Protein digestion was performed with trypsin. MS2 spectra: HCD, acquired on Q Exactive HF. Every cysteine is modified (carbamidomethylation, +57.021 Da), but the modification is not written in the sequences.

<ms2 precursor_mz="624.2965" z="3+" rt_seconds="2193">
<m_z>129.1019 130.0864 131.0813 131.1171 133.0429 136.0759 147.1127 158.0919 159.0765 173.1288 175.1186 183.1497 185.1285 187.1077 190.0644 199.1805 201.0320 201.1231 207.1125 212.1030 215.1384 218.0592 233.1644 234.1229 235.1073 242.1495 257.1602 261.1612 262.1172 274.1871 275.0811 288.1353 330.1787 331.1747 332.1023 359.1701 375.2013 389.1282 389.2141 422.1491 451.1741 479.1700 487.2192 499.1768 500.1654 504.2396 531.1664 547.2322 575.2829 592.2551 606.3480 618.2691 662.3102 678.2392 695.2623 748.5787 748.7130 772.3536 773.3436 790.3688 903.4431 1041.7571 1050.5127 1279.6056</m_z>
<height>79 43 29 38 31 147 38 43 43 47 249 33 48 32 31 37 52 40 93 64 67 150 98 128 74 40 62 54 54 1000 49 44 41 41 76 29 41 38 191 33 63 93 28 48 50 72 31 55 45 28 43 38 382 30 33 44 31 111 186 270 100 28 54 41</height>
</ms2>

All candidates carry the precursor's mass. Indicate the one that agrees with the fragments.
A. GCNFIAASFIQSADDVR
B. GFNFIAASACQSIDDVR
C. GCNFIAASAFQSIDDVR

GCNFIAASFIQSADDVR, candidate A.

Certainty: 0.99
Marked peaks: 175.1186 y1 +R, 274.1871 y2 +V, 389.2141 y3 +D, 504.2396 y4 +D, 575.2829 y5 +A, 662.3102 y6 +S, 790.3688 y7 +Q, 1050.5127 y9 +FI, 218.0592 b2 +GC, 332.1023 b3 +N, 479.1700 b4 +F, 592.2551 b5 +I, 158.0919 y1-NH3, 257.1602 y2-NH3, 487.2192 y4-NH3, 772.3536 y7-H2O, 773.3436 y7-NH3, 190.0644 a2, 451.1741 a4, 131.0813 internal-AS-CO, 159.0765 internal-AS, 185.1285 internal-IA, 207.1125 internal-SF-CO, 233.1644 internal-FI-CO, 234.1229 internal-NF-CO, 235.1073 internal-SF, 242.1495 internal-IQ, 261.1612 internal-FI, 262.1172 internal-NF, 275.0811 internal-CN, 375.2013 internal-NFI, 389.1282 internal-SADD, 422.1491 internal-CNF, 133.0429 imm. C(cam)